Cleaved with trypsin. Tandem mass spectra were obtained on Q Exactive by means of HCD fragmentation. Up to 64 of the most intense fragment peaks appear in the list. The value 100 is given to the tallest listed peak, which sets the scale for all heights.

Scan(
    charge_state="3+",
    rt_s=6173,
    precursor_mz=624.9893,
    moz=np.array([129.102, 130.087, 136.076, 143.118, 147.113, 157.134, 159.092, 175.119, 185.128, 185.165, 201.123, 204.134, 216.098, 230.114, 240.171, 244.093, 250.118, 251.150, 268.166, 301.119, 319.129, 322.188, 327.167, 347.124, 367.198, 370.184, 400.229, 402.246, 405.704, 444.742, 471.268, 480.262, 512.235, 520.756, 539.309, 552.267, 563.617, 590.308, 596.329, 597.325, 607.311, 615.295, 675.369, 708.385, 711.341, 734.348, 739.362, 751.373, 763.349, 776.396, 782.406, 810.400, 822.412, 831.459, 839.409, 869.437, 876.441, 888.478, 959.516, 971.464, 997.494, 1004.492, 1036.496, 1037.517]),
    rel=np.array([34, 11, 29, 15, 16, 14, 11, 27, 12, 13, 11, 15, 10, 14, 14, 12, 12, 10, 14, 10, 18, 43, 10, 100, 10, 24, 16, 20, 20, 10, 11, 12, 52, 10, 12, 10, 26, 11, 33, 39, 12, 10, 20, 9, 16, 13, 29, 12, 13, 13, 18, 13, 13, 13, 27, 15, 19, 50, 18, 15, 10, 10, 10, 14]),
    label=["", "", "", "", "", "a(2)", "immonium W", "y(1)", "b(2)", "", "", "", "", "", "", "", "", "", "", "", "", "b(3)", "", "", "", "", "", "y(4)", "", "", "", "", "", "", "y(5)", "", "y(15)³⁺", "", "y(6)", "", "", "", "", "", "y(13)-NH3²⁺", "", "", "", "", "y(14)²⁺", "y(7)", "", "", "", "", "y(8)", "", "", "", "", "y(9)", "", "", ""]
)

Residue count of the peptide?
Length: 17 residues.

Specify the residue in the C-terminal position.
R, that is, arginine.

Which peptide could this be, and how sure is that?
AIHLQQGQQSWGHGLGR - very high